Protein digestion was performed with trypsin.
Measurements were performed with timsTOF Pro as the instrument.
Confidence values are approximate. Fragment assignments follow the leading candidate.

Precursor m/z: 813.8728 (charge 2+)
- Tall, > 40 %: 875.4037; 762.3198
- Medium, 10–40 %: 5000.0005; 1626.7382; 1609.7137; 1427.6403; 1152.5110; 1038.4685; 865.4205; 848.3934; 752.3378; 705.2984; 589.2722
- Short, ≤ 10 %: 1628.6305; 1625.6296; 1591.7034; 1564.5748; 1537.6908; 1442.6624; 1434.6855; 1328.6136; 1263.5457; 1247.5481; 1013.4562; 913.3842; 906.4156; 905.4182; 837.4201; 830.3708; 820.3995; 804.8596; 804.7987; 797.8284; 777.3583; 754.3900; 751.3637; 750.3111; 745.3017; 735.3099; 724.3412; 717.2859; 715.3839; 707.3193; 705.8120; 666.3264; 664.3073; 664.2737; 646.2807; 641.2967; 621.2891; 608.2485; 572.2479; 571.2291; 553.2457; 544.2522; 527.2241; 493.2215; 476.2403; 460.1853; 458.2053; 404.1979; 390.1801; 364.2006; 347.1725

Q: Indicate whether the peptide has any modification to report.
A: Yes, modified as follows: carbamidomethylation on C11.

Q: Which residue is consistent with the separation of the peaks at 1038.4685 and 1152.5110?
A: The interval measures 114.0425 and matches asparagine (N), residue mass 114.0429.

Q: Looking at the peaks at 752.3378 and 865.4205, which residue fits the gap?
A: Observed 113.0827, residue mass 113.0841, matched to leucine or isoleucine (L/I).

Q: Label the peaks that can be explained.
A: 493.2215 = y4, 608.2485 = y5, 705.2984 = y6, 762.3198 = y7, 875.4037 = y8, 1038.4685 = y9, 1152.5110 = y10, 1427.6403 = y12, 347.1725 = b3, 589.2722 = b5, 752.3378 = b6, 865.4205 = b7, 1263.5457 = y11-NH3, 705.8120 = y12-NH3++, 1537.6908 = y13-H2O, 458.2053 = b4-NH3, 572.2479 = b5-NH3, 735.3099 = b6-NH3, 848.3934 = b7-NH3, 905.4182 = b8-NH3, 724.3412 = a6, 837.4201 = a7, 804.8596 = parent-H2O++, 1626.7382 = parent, 390.1801 = int(FQN)

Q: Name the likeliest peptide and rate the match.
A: AQFQNYLGPDC[Carbamidomethyl]TGR
Probability correct: 99%

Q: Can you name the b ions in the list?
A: b3, b5, b6 and b7.

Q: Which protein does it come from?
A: Uncharacterized protein (EDS130_LOCUS19524, A0A814NEZ3, Adineta ricciae), residues 78 to 91.

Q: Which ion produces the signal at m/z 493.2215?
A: Peak at m/z 493.2215, assigned y4: the last 4 residues (CTGR), charge 1+.